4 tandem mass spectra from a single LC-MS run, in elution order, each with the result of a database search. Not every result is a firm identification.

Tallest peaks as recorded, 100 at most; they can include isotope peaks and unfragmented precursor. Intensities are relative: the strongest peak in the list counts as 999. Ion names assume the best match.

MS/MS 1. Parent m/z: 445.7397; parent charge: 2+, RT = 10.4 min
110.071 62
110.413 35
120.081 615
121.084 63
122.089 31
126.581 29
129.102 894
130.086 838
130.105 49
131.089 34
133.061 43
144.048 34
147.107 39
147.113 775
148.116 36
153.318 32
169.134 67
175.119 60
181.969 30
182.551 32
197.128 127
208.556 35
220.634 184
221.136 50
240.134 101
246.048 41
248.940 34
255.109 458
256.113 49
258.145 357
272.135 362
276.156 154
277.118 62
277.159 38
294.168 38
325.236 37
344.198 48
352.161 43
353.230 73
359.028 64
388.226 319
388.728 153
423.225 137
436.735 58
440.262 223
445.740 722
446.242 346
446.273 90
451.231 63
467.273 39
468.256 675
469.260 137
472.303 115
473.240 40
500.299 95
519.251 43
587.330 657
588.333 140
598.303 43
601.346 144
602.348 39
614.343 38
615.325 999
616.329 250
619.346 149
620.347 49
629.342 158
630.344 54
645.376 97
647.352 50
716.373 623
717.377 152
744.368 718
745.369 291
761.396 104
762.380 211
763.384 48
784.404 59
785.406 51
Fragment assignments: y1 (147.113), y2 (276.156), y3 (423.225), y5 (619.346), y6²⁺ (388.226), b2 (272.135), b4 (468.256), b5 (615.325), b6 (744.368), y1-H2O (129.102), y1-NH3 (130.086), y2-H2O (258.145), b2-NH3 (255.109), b3-NH3 (352.161), b4-NH3 (451.231), b5-NH3 (598.303), a4 (440.262), a5 (587.330), a6 (716.373), precursor-H2O²⁺ (436.735), precursor²⁺ (445.740), internal-PV-CO (169.134), internal-PV (197.128), internal-FE (277.118), internal-PVF (344.198), internal-RPV (353.230), internal-PVFE (473.240), internal-RPVF (500.299), Imm-F (120.081), Imm-F isotope (121.084), y1-H2O isotope (130.105), y1-NH3 isotope (131.089), y1 isotope (148.116), b2-NH3 isotope (256.113), y2 isotope (277.159), y6²⁺ isotope (388.728), precursor²⁺ isotope (446.242), b4 isotope (469.260), a5 isotope (588.333), b5 isotope (616.329), y5 isotope (620.347), a6 isotope (717.377), b6 isotope (745.369)
Assignment: DRPVFEK
Chance of being right: 0.98
Modifications: none; Order taken from the database: P3-V4

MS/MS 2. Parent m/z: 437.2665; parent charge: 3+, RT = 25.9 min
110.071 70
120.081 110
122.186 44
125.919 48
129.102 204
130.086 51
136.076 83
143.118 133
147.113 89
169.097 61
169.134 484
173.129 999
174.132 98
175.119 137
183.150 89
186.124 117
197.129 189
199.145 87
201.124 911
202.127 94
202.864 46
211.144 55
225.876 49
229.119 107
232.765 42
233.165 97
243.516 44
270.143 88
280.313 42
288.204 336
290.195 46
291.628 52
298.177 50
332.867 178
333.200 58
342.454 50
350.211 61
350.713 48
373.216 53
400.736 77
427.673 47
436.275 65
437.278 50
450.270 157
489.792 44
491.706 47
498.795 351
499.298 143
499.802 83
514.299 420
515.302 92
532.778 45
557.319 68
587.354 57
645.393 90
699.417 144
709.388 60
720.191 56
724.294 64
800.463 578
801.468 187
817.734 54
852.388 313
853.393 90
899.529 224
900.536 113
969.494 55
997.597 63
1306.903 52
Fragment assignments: y1 (175.119), y2 (288.204), y4 (514.299), y5 (699.417), y5²⁺ (350.211), y6 (800.463), y6²⁺ (400.736), y7 (899.529), y7²⁺ (450.270), y8²⁺ (498.795), y8³⁺ (332.867), b2 (201.124), y8-H2O²⁺ (489.792), a2 (173.129), internal-PV-CO (169.134), internal-LP-CO (183.150), internal-PV (197.129), internal-LP (211.144), internal-PVT (298.177), internal-PVTK(cam)PE (709.388), a2 isotope (174.132), b2 isotope (202.127), y8³⁺ isotope (333.200), y5²⁺ isotope (350.713), y8²⁺ isotope (499.298), y8²⁺ 2nd isotope (499.802), y4 isotope (515.302), y6 isotope (801.468), y7 isotope (900.536)
Assignment: SLLPVTK(cam)PEIR
Chance of being right: 0.75

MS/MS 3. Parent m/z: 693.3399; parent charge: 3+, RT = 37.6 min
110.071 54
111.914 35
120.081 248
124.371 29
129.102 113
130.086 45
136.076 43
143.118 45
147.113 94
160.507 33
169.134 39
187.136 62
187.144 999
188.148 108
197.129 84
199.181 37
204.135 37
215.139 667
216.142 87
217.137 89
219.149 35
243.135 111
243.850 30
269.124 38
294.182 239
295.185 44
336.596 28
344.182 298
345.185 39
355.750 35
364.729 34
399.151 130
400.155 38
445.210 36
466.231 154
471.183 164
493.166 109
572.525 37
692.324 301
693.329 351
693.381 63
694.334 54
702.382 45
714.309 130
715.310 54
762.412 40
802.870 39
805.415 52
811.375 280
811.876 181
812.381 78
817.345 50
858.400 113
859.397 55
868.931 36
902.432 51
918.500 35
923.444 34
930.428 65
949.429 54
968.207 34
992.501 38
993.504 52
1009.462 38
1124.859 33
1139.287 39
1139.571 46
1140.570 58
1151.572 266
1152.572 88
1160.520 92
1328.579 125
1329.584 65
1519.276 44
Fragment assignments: y1 (147.113), y2 (294.182), y4 (466.231), y7 (805.415), y8 (918.500), y15²⁺ (811.375), b2 (215.139), b3 (344.182), b9 (949.429), b11 (1160.520), y1-H2O (129.102), y1-NH3 (130.086), y15-NH3²⁺ (802.870), y17-H2O²⁺ (923.444), b2-H2O (197.129), a2 (187.144), internal-LE (243.135), internal-PGN (269.124), internal-PEGD (399.151), internal-PGNSD(na) (493.166), Imm-F (120.081), a2 isotope (188.148), b2 isotope (216.142), y2 isotope (295.185), b3 isotope (345.185), internal-PEGD isotope (400.155), y15²⁺ isotope (811.876), y15²⁺ 2nd isotope (812.381)
Assignment: TLEIPGNSDPNIIPEGDFK and a sodium ion in place of a proton (+21.982 Da), position not fixed by the fragments
Chance of being right: 0.90

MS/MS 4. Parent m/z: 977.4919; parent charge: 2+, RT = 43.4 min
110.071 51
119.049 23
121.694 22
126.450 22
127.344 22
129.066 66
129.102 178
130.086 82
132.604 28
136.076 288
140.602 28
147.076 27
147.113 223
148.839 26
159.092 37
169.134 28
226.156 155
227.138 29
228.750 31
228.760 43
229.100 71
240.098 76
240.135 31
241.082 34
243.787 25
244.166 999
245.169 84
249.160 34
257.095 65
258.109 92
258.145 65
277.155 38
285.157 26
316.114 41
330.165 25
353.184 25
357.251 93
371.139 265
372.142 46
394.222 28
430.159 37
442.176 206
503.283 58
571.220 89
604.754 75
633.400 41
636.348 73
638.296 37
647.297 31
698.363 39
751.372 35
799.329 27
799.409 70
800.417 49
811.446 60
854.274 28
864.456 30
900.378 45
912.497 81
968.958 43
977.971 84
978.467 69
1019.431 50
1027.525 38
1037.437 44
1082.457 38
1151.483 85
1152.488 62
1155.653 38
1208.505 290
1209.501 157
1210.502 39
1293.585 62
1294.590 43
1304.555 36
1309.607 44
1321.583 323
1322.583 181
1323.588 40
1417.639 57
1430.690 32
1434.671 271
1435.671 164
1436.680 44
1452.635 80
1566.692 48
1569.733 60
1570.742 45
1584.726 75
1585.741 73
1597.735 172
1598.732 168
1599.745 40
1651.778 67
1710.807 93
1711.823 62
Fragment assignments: y1 (147.113), y2 (244.166), y3 (357.251), y5 (633.400), y10 (1155.653), b2 (257.095), b3 (371.139), b4 (442.176), b5 (571.220), b7 (799.329), b8 (900.378), b9 (1037.437), b10 (1151.483), b11 (1208.505), b11²⁺ (604.754), b12 (1321.583), b13 (1434.671), b14 (1597.735), b15 (1710.807), y1-H2O (129.102), y1-NH3 (130.086), y2-H2O (226.156), y2-NH3 (227.138), y4-NH3 (503.283), b9-H2O (1019.431), b12-NH3 (1304.555), b13-NH3 (1417.639), a2 (229.100), a12 (1293.585), a14 (1569.733), internal-IY-CO (249.160), internal-IY (277.155), internal-NGI (285.157), internal-AED (316.114), internal-DIT (330.165), internal-NAED (430.159), Imm-H (110.071), Imm-Y (136.076), y2 isotope (245.169), b3 isotope (372.142), b10 isotope (1152.488), b11 isotope (1209.501), b11 2nd isotope (1210.502), a12 isotope (1294.590), b12 isotope (1322.583), b12 2nd isotope (1323.588), b13 isotope (1435.671), b13 2nd isotope (1436.680), a14 isotope (1570.742), b14 isotope (1598.732), b14 2nd isotope (1599.745), b15 isotope (1711.823)
Assignment: C(pyrocam)INAEDITHNGIIYIPK
Chance of being right: 0.75

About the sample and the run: The proteins underwent trypsin digestion. These spectra were measured on Q Exactive.